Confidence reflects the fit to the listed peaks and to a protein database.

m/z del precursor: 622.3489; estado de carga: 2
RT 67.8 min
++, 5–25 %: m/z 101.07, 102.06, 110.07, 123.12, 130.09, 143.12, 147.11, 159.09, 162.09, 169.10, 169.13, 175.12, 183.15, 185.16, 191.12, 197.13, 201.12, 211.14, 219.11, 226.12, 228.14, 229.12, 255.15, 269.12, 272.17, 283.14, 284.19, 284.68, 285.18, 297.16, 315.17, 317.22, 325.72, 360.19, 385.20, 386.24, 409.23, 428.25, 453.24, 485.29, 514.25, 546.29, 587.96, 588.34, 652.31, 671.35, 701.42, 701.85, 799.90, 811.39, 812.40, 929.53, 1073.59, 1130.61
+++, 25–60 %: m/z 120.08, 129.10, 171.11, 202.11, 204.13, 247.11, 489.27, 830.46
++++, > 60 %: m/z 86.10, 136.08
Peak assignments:
| m/z | ion |
|---|---|
| 86.10 | imm(L/I) |
| 102.06 | imm(E) |
| 129.10 | y1-18 |
| 130.09 | y1-17 |
| 143.12 | a2 |
| 147.11 | y1 |
| 171.11 | b2 |
| 204.13 | y2 |
| 228.14 | b3 |
| 297.16 | b4-18 |
| 315.17 | b4 |
| 317.22 | y3 |
| 489.27 | y4 |
| 514.25 | internal ELVD(cam) |
| 588.34 | y5 |
| 701.42 | y6 |
| 830.46 | y7 |
| 929.53 | y8 |
| 1073.59 | y10 |
| 1130.61 | y11 |
Potential peptides:
  LGGSVELVD(cam)IGK (confidence 0.90)
Modifications: carbamidomethylation on D9
Chemical formula: C54H94N14O19
Error: +1.0 ppm
Intensity explained: 42%
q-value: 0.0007
Source protein: Cytosolic non-specific dipeptidase (Cndp2, Q9D1A2)
Position in protein: 55-66
Organism: Mus musculus
Neutral mass: 1242.683 Da
Residues whose order the peaks leave open: none

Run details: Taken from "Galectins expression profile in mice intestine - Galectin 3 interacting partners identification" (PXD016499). The sample comes from Mus musculus. Conditions of this sample: strain: C57BL/6; material: jejunum enterocytes. Protease for the digest: trypsin. For these spectra the fragmentation method was HCD.